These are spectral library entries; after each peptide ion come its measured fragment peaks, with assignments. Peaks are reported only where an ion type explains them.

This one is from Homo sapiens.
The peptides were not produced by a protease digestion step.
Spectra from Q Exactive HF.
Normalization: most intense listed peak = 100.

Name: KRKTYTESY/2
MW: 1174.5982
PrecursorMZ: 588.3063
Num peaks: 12
136.076 1 Imm-Y
182.082 3 y1
269.114 5 y2
445.250 2 b7-H2O^2+
677.411 2 b5
760.449 1 b6-H2O
778.459 3 b6
879.507 2 a7
907.503 20 b7
976.520 7 b8-H2O
994.535 21 b8
1175.609 100 parent
Match probability: 0.99

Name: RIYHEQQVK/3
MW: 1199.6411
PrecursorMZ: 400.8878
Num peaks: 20
101.071 9 Imm-Q
110.072 44 Imm-H
129.102 100 y1-H2O
130.086 39 y1-NH3
136.076 47 Imm-Y
147.113 43 y1
270.193 8 b2
405.262 17 a3
433.257 43 b3
485.273 7 y4-NH3
502.300 7 y4
542.321 18 a4
570.317 48 b4
631.343 17 y5
699.366 56 b5
827.420 90 b6
927.482 21 a7
938.450 15 b7-NH3
955.477 61 b7
1200.651 79 parent
Match probability: 0.99